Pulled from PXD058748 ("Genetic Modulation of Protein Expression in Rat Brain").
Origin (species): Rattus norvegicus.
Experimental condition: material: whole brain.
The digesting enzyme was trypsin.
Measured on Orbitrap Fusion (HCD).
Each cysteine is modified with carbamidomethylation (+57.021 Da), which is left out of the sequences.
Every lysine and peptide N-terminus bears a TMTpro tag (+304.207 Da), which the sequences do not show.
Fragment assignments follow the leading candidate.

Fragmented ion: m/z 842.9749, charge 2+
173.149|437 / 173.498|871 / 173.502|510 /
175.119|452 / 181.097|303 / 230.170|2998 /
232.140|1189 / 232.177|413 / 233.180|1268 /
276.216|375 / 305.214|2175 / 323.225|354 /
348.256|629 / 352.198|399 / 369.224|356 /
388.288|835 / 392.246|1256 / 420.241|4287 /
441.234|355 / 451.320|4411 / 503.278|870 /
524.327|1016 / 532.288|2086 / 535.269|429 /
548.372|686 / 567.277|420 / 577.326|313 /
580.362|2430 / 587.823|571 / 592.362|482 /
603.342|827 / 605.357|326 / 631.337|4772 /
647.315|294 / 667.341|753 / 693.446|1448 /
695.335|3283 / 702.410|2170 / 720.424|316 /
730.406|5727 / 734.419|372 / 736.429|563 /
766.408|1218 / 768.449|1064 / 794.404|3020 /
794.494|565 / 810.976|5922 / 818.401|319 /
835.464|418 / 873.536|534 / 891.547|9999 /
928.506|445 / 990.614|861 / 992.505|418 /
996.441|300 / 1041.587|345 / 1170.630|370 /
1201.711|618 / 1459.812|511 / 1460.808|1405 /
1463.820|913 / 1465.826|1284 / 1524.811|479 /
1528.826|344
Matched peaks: 891.547 (y5) | 810.976 (precursor-64^2) | 730.406 (b4-64) | 631.337 (b3-64) | 451.320 (y1) | 420.241 (b1) | 695.335 (b3) | 794.404 (b4) | 580.362 (y2) | 305.214 (intact tag) | 693.446 (y3) | 392.246 (a1) | 766.408 (a4) | 503.278 (b2-64) | 990.614 (y6) | 667.341 (a3) | 1201.711 (y8-64) | 794.494 (y4) | 873.536 (y5-18) | 928.506 (b6-64) | 567.277 (b2) | 992.505 (b6) | 1170.630 (b8-64) | 441.234 (int. PTIE) | 1041.587 (b7-64)
Sequences that fit:
1. DM(+15.99)QVPTIEK | high, 99%
Formula: C61[13C]14H127N13[15N]4O23S
Backbone bonds with an ion: 8 of 8
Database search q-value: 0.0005
Protein: Protein piccolo (Pclo, Q9JKS6)
Neutral mass: 1683.935 Da
Stretches of unproven order: none